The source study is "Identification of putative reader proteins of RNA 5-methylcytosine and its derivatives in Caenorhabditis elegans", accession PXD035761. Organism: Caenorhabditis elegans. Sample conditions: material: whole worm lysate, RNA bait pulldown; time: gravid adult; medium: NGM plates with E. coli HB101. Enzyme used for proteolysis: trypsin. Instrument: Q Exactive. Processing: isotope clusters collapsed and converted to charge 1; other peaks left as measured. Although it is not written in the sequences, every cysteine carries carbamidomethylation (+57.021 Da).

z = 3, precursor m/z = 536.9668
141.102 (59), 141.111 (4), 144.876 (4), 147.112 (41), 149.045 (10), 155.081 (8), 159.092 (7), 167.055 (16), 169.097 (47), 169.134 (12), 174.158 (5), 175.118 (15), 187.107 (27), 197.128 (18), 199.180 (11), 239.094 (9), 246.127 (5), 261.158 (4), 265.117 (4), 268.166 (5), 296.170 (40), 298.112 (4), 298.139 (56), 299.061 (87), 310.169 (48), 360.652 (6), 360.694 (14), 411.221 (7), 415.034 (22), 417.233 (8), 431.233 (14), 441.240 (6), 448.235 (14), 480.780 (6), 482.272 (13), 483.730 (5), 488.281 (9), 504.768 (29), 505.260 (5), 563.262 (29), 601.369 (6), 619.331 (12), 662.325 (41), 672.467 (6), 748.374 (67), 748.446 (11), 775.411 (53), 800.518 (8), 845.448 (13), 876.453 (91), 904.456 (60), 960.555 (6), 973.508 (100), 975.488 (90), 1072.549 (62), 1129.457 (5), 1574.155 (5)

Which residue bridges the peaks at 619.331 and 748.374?
Taking the difference yields 129.043, in agreement with glutamate (E), residue mass 129.043.

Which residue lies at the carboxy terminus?
The residue is lysine (K).

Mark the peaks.
y1 +K 147.112, y4 +NQV 488.281, y5 +L 601.369, b4 482.272, b5 +H 619.331, b5^2+ 310.169, b6 +E 748.374, b7^2+ +I 431.233, b8^2+ +F 504.768

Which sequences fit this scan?
* DRPIHEIFLNQVK (confident)

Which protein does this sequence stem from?
Very long-chain fatty acid transport protein (acs-22, Q18916), residues 79 to 91.

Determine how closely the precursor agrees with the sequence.
theoretical_mz=536.9667; error=+0.1 ppm.

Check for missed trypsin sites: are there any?
None were missed.